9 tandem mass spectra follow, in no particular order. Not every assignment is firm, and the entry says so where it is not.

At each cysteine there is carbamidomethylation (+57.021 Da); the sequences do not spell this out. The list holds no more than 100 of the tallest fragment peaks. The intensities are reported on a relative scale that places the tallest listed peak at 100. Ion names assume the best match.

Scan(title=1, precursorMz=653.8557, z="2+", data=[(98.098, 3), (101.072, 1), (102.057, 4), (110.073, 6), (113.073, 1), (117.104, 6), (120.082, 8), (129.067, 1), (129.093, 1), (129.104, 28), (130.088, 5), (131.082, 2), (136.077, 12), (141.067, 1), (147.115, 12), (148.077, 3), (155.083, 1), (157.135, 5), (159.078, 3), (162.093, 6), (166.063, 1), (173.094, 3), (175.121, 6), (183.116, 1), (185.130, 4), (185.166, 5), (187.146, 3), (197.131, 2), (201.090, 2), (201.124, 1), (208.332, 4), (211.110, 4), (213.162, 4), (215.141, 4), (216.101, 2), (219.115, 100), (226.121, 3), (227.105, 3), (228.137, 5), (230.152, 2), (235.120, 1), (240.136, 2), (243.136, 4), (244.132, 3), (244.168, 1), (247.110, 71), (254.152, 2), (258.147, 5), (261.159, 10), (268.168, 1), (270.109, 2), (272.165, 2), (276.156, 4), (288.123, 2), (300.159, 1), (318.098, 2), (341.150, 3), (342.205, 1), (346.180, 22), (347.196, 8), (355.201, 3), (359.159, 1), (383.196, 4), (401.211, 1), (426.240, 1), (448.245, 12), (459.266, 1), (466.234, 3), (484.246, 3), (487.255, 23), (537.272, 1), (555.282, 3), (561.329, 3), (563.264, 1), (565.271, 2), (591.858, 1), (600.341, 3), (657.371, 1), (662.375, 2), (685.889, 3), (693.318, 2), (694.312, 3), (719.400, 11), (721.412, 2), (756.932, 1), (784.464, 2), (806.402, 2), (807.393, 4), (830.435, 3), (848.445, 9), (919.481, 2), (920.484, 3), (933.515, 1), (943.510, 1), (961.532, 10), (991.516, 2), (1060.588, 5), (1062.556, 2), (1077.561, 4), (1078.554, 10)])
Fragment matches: -
Possible peptides: no reliable match

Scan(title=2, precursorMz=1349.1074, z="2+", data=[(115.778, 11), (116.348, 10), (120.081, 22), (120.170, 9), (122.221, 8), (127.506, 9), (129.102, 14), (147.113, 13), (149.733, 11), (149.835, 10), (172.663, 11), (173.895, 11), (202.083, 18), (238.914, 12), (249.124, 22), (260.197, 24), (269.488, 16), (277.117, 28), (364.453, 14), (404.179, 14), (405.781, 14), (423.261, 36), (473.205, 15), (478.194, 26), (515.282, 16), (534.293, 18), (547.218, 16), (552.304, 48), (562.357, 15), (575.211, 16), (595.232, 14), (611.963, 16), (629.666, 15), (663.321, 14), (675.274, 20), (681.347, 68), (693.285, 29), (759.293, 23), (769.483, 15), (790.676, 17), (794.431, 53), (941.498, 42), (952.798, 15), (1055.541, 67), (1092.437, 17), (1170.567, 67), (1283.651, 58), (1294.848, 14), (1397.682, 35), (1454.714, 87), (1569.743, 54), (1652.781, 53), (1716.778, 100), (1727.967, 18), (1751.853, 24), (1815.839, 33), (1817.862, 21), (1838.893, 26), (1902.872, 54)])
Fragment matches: 147.113 (y1 +K); 260.197 (y2 +L); 423.261 (y3 +Y); 552.304 (y4 +E); 681.347 (y5 +E); 794.431 (y6 +I); 941.498 (y7 +F); 1055.541 (y8 +N); 1170.567 (y9 +D); 1283.651 (y10 +I); 1397.682 (y11 +N); 1454.714 (y12 +G); 1569.743 (y13 +D); 1716.778 (y14 +M(+15.99)); 1815.839 (y15 +V); 1902.872 (y16 +S); 277.117 (b2 +FE); 478.194 (b4 +NS); 693.285 (b6 +NT); 129.102 (y1-H2O); 534.293 (y4-H2O); 1652.781 (y14-CH4SO); 1751.853 (y15-CH4SO); 1838.893 (y16-CH4SO); 575.211 (b5-NH3); 675.274 (b6-H2O); 249.124 (a2); 202.083 (internal NS); 404.179 (internal SNTT); 120.081 (Imm-F)
Possible peptides:
1. FENSNTTSVM(+15.99)DGNIDNFIEEYLK selected as M+1	99%
Modifications: oxidation on M10; Calculated monoisotopic mass: 2695.1959 Da; Matched intensity: 74%

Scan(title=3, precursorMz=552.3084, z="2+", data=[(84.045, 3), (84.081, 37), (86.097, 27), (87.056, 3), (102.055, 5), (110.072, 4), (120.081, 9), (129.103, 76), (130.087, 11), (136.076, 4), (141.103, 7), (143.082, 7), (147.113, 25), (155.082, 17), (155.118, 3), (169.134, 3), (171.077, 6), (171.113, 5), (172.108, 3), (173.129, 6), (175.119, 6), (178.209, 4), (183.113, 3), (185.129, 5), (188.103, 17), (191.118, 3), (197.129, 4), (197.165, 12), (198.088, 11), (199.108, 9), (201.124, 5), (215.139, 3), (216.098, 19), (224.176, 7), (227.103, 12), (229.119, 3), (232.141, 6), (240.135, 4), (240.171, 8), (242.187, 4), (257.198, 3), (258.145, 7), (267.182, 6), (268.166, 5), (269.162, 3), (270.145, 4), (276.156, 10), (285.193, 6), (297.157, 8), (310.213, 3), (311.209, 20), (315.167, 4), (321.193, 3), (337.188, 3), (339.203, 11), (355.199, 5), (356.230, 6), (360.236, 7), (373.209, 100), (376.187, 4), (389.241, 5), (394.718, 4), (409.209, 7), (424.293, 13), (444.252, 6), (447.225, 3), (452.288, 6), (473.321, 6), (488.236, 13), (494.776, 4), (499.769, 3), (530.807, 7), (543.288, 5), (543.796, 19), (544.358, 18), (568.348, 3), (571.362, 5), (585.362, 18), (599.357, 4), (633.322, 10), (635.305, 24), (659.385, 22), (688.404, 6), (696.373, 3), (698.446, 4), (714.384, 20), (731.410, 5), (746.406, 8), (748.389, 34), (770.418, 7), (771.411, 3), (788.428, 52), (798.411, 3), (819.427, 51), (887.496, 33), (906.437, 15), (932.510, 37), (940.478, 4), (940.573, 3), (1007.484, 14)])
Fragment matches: -
Possible peptides: none found

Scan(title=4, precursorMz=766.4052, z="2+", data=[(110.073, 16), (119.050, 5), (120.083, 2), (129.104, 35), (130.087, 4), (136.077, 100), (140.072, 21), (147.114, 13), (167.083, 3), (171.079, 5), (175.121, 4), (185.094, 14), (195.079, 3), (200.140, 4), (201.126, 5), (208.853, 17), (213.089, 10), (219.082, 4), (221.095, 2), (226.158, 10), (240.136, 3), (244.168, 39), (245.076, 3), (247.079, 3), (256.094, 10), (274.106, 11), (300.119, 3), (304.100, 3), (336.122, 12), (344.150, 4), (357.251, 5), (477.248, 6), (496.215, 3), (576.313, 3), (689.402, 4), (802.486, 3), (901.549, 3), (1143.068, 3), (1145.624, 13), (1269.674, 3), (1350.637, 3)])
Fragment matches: -
Possible peptides: no peptide assigned

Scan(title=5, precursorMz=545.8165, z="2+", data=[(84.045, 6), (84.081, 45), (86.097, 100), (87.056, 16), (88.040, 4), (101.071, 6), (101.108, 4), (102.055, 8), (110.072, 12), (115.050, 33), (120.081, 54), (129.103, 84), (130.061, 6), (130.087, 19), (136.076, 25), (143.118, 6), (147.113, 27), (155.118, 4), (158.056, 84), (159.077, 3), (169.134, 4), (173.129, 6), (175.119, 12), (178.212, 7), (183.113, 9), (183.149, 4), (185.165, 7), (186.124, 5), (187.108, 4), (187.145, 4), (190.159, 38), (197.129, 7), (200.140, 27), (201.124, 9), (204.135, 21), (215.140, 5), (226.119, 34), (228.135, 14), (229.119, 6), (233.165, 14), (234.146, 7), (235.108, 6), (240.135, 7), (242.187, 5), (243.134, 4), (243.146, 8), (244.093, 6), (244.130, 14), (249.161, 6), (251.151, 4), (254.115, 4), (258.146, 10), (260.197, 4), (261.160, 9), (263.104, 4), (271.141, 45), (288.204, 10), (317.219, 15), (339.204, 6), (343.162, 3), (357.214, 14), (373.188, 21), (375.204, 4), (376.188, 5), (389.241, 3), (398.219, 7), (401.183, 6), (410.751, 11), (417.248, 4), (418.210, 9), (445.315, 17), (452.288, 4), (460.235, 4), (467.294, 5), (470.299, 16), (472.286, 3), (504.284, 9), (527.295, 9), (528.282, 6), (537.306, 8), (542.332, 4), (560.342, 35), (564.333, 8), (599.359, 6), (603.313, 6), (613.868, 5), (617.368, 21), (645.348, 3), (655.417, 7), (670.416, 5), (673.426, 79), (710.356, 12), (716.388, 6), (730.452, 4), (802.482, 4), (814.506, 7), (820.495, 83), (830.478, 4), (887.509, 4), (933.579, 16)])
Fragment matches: 147.113 (y1 +K); 204.135 (y2 +G); 317.219 (y3 +I); 445.315 (y4 +K); 560.342 (y5 +D); 673.426 (y6 +L); 820.495 (y7 +F); 410.751 (y7 2+); 933.579 (y8 +L); 467.294 (y8 2+); 129.103 (y1-H2O); 130.087 (y1-NH3); 186.124 (y2-H2O); 187.108 (y2-NH3); 542.332 (y5-H2O); 655.417 (y6-H2O); 802.482 (y7-H2O); 243.134 (a2); 357.214 (internal LDK); 376.188 (internal FLD); 470.299 (internal LDKI); 504.284 (internal FLDK); 84.081 (Imm-K-NH3); 86.097 (Imm-L/I); 88.040 (Imm-D); 101.108 (Imm-K); 120.081 (Imm-F)
Possible peptides:
1. (+42.01)-N(+0.98)LFLDKIGK	75%
2. (+42.01)-NLFLDKIGK selected as M+1	15%

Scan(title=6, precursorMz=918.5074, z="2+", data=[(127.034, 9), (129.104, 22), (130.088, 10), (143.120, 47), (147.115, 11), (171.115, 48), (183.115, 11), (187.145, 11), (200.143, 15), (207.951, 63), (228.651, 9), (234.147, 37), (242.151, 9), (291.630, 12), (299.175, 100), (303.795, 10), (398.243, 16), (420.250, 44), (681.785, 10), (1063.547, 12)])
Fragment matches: -
Possible peptides: unknown

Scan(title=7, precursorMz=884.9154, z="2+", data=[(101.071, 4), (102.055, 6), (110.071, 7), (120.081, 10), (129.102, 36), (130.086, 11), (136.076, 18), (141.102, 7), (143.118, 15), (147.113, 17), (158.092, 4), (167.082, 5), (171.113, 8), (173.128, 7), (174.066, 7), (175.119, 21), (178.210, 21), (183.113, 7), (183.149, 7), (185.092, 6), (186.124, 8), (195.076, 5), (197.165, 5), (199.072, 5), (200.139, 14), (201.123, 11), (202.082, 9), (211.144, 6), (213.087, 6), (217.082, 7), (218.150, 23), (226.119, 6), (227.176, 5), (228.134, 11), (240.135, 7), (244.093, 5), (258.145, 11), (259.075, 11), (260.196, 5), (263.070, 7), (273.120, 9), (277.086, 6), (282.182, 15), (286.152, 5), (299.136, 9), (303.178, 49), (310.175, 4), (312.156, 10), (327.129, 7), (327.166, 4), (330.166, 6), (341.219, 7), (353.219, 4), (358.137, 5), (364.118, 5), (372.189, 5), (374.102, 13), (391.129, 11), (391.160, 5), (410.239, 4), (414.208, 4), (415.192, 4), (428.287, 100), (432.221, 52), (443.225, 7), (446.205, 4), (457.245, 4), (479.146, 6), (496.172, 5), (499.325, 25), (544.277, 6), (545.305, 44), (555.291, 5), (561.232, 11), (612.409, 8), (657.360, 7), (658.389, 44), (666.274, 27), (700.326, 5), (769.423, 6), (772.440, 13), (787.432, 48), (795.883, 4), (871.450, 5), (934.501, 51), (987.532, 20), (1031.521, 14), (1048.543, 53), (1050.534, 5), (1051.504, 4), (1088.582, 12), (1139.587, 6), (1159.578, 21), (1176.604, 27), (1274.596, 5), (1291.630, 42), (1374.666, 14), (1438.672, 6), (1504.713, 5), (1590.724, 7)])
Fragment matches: 175.119 (y1 +R); 303.178 (y2 +Q); 432.221 (y3 +E); 545.305 (y4 +I); 658.389 (y5 +I); 787.432 (y6 +E); 934.501 (y7 +F); 1048.543 (y8 +N); 1176.604 (y9 +Q); 1291.630 (y10 +D); 1438.672 (y11 +M(+15.99)); 201.123 (b2 +IS); 330.166 (b3 +E); 158.092 (y1-NH3); 286.152 (y2-NH3); 414.208 (y3-H2O); 415.192 (y3-NH3); 769.423 (y6-H2O); 1031.521 (y8-NH3); 1159.578 (y9-NH3); 1274.596 (y10-NH3); 1374.666 (y11-CH4SO); 1590.724 (y13-CH4SO); 183.113 (b2-H2O); 312.156 (b3-H2O); 173.128 (a2); 199.072 (internal SE-H2O); 217.082 (internal SE); 227.176 (internal II); 244.093 (internal DQ); 259.075 (internal EM(+15.99)-H2O); 263.070 (internal M(+15.99)D); 277.086 (internal EM(+15.99)); 358.137 (internal DQN); 364.118 (internal SEM(+15.99)); 391.129 (internal M(+15.99)DQ); 391.160 (internal NFE); 479.146 (internal SEM(+15.99)D); 101.071 (Imm-Q); 102.055 (Imm-E); 120.081 (Imm-F)
Possible peptides:
1. ISEM(+15.99)DQNFEIIEQR selected as M+1	99%
Modifications: oxidation on M4; Calculated monoisotopic mass: 1766.8145 Da; Matched intensity: 50%

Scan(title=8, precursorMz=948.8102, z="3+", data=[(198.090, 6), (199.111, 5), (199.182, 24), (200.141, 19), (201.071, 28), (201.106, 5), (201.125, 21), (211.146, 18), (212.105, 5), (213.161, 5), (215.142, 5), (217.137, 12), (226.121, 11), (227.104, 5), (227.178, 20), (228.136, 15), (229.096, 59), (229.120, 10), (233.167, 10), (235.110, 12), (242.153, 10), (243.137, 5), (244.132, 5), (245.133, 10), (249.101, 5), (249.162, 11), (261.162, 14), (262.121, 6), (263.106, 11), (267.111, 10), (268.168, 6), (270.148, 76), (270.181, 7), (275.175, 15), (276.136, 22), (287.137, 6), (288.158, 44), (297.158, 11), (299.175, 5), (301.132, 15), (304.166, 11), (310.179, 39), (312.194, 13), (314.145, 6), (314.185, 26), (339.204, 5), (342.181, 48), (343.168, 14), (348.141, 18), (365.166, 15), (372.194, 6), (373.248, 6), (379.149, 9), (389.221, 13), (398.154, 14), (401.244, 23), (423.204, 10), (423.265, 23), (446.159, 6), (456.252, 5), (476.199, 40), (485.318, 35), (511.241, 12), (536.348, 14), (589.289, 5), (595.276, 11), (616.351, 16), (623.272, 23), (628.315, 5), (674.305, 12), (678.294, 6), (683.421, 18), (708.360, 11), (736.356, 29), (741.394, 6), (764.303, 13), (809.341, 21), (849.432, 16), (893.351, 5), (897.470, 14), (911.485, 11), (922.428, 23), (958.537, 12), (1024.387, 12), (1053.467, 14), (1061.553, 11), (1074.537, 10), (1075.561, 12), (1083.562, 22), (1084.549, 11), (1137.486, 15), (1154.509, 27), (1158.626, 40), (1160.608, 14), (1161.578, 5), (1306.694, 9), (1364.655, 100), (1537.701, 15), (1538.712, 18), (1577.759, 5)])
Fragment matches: 304.166 (y2 +ER); 678.294 (y5 +NME); 809.341 (y6 +M); 922.428 (y7 +L); 1053.467 (y8 +M); 1154.509 (y9 +T); 1364.655 (y11 +PL); 1577.759 (y14 +GGV); 229.120 (b2 +N(+0.98)L); 343.168 (b3 +N); 456.252 (b4 +L); 897.470 (b8); 1083.562 (b9 +W); 287.137 (y2-NH3); 1137.486 (y9-NH3); 674.305 (y11-NH3 2+); 1306.694 (b12-H2O); 1075.561 (b20-NH3 2+); 201.125 (a2); 242.153 (internal IAG); 299.175 (internal IAGG); 312.194 (internal PLT); 1084.549 (b9 iso1)
Possible peptides:
1. N(+0.98)LNLKPTDWIAGGVPLTMLMNMEER	60%
2. NLN(+0.98)LKPTDWIAGGVPLTMLMNMEER	35%

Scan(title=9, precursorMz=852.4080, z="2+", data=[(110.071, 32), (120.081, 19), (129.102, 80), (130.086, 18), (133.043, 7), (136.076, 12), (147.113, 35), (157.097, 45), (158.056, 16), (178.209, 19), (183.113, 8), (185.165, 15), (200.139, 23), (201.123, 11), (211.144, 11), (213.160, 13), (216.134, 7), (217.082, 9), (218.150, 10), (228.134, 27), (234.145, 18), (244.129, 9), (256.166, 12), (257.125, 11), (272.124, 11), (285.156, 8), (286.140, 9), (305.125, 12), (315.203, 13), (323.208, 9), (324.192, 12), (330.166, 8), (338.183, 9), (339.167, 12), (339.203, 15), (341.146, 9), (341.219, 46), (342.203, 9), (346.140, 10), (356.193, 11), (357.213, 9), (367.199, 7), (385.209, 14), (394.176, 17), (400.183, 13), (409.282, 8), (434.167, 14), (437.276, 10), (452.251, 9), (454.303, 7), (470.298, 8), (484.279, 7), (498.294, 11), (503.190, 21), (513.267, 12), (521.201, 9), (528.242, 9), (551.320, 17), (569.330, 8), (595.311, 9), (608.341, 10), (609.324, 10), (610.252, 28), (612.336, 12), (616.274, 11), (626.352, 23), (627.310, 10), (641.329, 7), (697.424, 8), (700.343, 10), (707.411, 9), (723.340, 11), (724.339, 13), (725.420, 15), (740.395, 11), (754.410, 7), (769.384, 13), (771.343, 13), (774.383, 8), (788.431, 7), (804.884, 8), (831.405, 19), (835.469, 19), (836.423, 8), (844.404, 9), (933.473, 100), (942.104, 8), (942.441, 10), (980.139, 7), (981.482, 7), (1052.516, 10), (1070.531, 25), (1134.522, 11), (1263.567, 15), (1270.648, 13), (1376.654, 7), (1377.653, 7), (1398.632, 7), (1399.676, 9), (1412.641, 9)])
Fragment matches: 147.113 (y1 +K); 234.145 (y2 +S); 394.176 (y3 +C); 610.252 (y5 +SE); 723.340 (y6 +I); 836.423 (y7 +L); 933.473 (y8 +P); 1070.531 (y9 +H); 1270.648 (y11 +SL); 1399.676 (y12 +E); 700.343 (y12 2+); 434.167 (b3 +(+42.01)-N(+0.98)FE); 521.201 (b4 +S); 771.343 (b6 +LH); 981.482 (b8 +PL); 129.102 (y1-H2O); 130.086 (y1-NH3); 216.134 (y2-H2O); 1052.516 (y9-H2O); 627.310 (y11-NH3 2+); 503.190 (b4-H2O); 616.274 (b5-H2O); 330.166 (internal ESL); 338.183 (internal SLH); 110.071 (Imm-H); 120.081 (Imm-F); 133.043 (Imm-C(cam))
Possible peptides:
1. (+42.01)-N(+0.98)FESLHPLISECSK	90%
Modifications: acetylation on the N-terminus and deamidation on N1; Calculated monoisotopic mass: 1702.7872 Da; Mass error: +8.3 ppm; Matched intensity: 38%

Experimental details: The sample is from Borreliella burgdorferi.